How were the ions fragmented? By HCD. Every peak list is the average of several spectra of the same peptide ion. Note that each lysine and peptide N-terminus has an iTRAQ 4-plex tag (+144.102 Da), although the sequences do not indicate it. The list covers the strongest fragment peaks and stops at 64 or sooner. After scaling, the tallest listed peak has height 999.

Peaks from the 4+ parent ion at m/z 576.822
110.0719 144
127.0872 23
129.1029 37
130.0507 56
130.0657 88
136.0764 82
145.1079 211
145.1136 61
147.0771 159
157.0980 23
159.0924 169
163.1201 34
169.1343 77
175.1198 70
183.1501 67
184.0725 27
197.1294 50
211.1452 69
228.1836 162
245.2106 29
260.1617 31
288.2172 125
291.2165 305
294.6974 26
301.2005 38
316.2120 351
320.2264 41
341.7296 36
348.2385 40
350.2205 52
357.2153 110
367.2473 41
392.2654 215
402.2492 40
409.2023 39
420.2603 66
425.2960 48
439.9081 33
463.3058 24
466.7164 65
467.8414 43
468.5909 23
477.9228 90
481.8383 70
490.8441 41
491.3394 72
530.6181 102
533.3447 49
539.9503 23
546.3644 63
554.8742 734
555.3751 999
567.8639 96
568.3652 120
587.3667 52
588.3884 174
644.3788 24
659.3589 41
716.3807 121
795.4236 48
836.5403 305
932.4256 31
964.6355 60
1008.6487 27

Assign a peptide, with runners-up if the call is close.
GRGSAEDDLKNWVPVTK [99%]

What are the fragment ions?
- y1, 291.2165
- y2, 392.2654
- y3, 491.3394
- y4, 588.3884
- y4 2+, 294.6974
- b7 2+, 409.2023
- b8, 932.4256
- b8 2+, 466.7164
- b10 2+, 659.3589
- b10 3+, 439.9081
- b11 2+, 716.3807
- b11 3+, 477.9228
- b12 3+, 539.9503
- immonium W, 159.0924
- intact tag, 145.1079

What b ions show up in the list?
b7, b8, b10, b11 and b12.